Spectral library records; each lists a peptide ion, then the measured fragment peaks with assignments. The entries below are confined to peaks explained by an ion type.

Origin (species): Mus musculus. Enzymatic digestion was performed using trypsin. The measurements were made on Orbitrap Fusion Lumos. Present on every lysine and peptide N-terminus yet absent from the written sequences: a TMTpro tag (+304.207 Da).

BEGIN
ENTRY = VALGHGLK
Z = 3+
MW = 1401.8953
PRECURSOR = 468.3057
mz, Abundance, ion
110.071, 100, imm. H
111.073, 6, imm. H iso1
167.092, 9, int GH-CO
195.087, 11, int GH
252.109, 3, int GHG
305.214, 44, whole tag
308.171, 2, int LGH
365.193, 1, int LGHG
376.287, 9, a1
404.282, 26, b1
408.256, 2, y5^2
411.251, 2, b6-H2O^2
447.324, 2, a2
451.319, 58, y1
475.319, 36, b2
560.408, 4, a3
564.403, 18, y2
588.403, 15, b3
617.431, 2, a4
621.425, 55, y3
645.424, 71, b4
758.484, 13, y4
811.511, 2, a6
815.503, 3, y5
839.504, 24, b6
999.624, 4, y7
END
Chance of being right: 99%

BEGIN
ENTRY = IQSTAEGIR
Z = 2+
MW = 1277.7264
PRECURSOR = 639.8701
mz, Abundance, ion
112.086, 2, imm. R-NH3
143.118, 8, int GI-CO
158.091, 15, y1-NH3
171.112, 4, int GI
175.118, 65, y1
187.071, 2, int EG
201.086, 3, int AE
258.108, 3, int AEG
271.176, 8, y2-NH3
288.202, 5, y2
305.214, 26, whole tag
328.197, 15, y3-NH3
345.224, 100, y3
390.303, 30, a1
418.298, 66, b1
457.240, 5, y4-NH3
474.265, 6, y4
518.360, 2, a2
528.276, 2, y5-NH3
545.303, 11, y5
546.356, 25, b2
615.376, 2, b3-H2O
628.342, 2, y6-H2O
629.324, 2, y6-NH3
633.387, 15, b3
646.350, 8, y6
706.442, 3, a4
715.370, 2, y7-H2O
716.424, 7, b4-H2O
733.382, 24, y7
734.435, 15, b4
777.477, 3, a5
787.461, 17, b5-H2O
805.471, 28, b5
843.429, 6, y8-H2O
861.440, 64, y8
906.517, 6, a6
934.514, 46, b6
973.522, 3, b7-H2O
991.535, 49, b7
END
Chance of being right: 99%

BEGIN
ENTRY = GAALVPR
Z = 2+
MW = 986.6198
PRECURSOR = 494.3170
mz, Abundance, ion
112.087, 5, imm. R-NH3
157.108, 2, y1-H2O
158.092, 8, y1-NH3
175.119, 28, y1
254.161, 3, y2-H2O
255.145, 61, y2-NH3
272.172, 52, y2
305.214, 5, whole tag
354.213, 6, y3-NH3
362.235, 7, b1
371.240, 7, y3
433.273, 15, b2
476.315, 4, a3
484.324, 6, y4
504.309, 61, b3
555.362, 4, y5
589.399, 10, a4
617.393, 100, b4
626.397, 6, y6
688.468, 7, a5
716.462, 47, b5
END
Chance of being right: 99%